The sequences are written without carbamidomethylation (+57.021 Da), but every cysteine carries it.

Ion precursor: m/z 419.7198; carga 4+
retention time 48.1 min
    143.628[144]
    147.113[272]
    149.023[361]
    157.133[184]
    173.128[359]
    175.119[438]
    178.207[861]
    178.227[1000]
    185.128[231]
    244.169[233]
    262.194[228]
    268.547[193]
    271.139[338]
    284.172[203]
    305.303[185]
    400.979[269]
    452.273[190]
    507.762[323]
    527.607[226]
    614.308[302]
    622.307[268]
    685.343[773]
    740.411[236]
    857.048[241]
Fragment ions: 147.113 y1, 157.133 a2, 185.128 b2, 244.169 a3, 284.172 y2, 507.762 y8++, 614.308 y5, 685.343 y6
Suggested sequence: LASNYISK[GG]AGICHK (90%)
PTMs: a diglycine remnant of ubiquitin on K8 | Molecular formula: C72H118N22O22S | Monoisotopic mass: 1674.8512 Da | Matched intensity: 31% | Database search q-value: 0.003

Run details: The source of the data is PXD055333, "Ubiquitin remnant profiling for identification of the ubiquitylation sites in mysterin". Sample: Homo sapiens. Recorded for this sample: strain: HEK293T; material: cells; extract: K-ε-GG ubiquitin remnant peptide enrichment. Proteolysis: trypsin. The peptide ions were fragmented by HCD; the mass spectrometer was Orbitrap Fusion Lumos.